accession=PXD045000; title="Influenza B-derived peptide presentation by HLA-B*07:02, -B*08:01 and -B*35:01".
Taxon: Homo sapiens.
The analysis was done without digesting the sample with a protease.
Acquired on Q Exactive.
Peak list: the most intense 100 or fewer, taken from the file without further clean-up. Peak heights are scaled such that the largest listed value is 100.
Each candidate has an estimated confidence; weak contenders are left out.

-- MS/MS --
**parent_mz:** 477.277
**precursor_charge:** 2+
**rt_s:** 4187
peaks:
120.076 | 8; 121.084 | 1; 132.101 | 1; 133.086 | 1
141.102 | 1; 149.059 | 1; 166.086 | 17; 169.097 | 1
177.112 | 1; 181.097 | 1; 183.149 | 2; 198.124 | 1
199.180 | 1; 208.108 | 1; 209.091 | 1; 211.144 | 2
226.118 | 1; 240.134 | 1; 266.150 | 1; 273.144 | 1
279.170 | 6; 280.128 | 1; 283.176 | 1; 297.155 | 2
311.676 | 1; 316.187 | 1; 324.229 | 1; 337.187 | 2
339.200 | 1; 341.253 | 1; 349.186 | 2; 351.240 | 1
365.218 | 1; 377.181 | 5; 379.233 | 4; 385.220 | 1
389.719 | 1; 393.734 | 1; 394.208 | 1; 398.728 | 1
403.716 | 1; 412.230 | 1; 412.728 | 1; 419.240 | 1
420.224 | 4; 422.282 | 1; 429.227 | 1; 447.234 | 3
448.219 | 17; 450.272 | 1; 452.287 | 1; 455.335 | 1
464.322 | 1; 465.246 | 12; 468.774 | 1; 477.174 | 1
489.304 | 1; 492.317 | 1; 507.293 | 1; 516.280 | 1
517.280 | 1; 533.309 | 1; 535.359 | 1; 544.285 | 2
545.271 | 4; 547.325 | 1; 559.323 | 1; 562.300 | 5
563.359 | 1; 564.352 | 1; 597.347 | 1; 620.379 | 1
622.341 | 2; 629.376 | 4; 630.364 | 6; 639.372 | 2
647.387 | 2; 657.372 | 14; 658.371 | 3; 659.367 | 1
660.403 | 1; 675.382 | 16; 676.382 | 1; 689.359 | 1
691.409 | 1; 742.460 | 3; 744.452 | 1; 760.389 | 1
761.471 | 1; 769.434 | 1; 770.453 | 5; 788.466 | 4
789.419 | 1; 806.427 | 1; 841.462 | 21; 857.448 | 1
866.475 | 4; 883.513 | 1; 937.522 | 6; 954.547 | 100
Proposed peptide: QPAPAPLLF
Match confidence: 99%
Formula: C47H72N10O11; Calculated mass: 952.5382 Da; Intensity explained: 40%; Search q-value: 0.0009; Order not fixed by the main ion series: Q1-P2
Matched peaks: 166.086 is y1+, 198.124 is a2+, 208.108 is b2-H2O+, 209.091 is b2-NH3+, 226.118 is b2+, 240.134 is APA internal, 266.150 is PAP internal, 279.170 is y2+, 280.128 is b3-NH3+, 297.155 is b3+, 324.229 is PLL internal, 337.187 is PAPA internal, 377.181 is b4-NH3+, 379.233 is PAPL internal, 394.208 is b4+, 447.234 is b5-H2O+, 448.219 is b5-NH3+, 465.246 is b5+, 489.304 is y4+, 492.317 is PAPLL internal, 544.285 is b6-H2O+, 545.271 is b6-NH3+, 547.325 is PAPAPL internal, 562.300 is b6+, 647.387 is a7+, 657.372 is b7-H2O+, 658.371 is b7-H2O+ 13C, 675.382 is b7+, 676.382 is b7+ 13C, 770.453 is b8-H2O+, 788.466 is b8+